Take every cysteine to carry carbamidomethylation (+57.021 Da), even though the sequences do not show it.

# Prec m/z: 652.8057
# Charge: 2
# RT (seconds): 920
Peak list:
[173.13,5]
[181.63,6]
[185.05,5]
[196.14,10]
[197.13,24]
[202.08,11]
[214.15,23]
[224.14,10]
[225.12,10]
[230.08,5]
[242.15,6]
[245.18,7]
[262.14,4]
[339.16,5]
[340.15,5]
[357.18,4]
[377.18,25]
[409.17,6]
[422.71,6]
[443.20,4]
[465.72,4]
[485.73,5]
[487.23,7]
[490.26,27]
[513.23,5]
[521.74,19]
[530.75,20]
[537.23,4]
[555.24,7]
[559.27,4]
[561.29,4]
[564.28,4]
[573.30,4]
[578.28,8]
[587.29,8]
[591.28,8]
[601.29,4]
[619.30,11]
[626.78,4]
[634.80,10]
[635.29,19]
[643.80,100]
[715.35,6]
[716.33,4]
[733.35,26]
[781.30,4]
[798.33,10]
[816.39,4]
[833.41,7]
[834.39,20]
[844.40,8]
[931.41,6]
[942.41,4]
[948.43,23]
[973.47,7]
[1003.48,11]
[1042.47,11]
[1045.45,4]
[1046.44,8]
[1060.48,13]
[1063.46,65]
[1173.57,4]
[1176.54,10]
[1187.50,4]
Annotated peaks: 202.08 is int DN-28, 214.15 is a2, 224.14 is b2-18, 225.12 is b2-17, 230.08 is int DN, 242.15 is b2, 339.16 is b3-18, 340.15 is b3-17, 357.18 is b3, 377.18 is y3, 465.72 is y8-18^2+, 490.26 is y4, 555.24 is b5-17, 591.28 is b10-18^2+, 601.29 is y5-18, 619.30 is y5, 643.80 is precursor-18^2+, 733.35 is y6, 798.33 is b7-17, 816.39 is y7-18, 834.39 is y7, 931.41 is y8-17, 948.43 is y8, 1045.45 is y9-18, 1046.44 is y9-17, 1063.46 is y9, 1176.54 is y10
Candidates, best first:
  QLDNTNEIRDS - very strong
Modified residues: none; Formula: C51H85N17O23; Matched intensity: 61%; Bonds covered: 8 of 10; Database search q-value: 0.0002; Protein match: Ras-like protein 1 (RAS1, P01119); Residues: 184-194; Observed mass: 1303.597 Da; Residues whose order the peaks leave open: R9-S11

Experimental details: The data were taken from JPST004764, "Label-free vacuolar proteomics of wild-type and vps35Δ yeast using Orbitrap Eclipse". The biological source of the sample is Saccharomyces cerevisiae. Conditions of this sample: strain: BY4741; material: isolated vacuoles; genotype: vps35 deletion; time: stationary phase. The digestion used trypsin. Instrument: Orbitrap Eclipse; fragmentation: HCD.